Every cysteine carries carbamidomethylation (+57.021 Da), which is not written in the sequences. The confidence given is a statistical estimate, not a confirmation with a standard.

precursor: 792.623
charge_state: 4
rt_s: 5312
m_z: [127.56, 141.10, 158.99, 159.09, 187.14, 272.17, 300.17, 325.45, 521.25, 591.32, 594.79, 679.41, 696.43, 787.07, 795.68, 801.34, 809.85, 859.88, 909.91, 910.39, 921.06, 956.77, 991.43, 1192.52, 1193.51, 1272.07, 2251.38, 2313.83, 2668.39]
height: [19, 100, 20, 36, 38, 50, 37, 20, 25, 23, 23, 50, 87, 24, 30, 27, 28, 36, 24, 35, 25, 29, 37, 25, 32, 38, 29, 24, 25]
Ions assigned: 159.09 imm(W), 272.17 a2, 300.17 b2, 521.25 y4, 801.34 y13-NH3++, 809.85 y13++, 909.91 y15++, 956.77 y23+++, 991.43 y16++, 1192.52 y18++
Candidate: LWNTLGVCK(+114.04)YTVQDESHSEWVSCVR
Certainty: 0.90
Elemental formula: C137H207N39O44S2
Monoisotopic mass: 3166.4601 Da
Cleavages seen: 6 of 24
Protein match: Small ribosomal subunit protein RACK1 (RACK1, P63244)
Species: Homo sapiens
Stretches of unproven order: L1-W2, N3-V7, C8-K9, T11-V12, Q13-V21, S22-R25

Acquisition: The sample originates from Homo sapiens. Protease: trypsin. Instrument used: Q Exactive.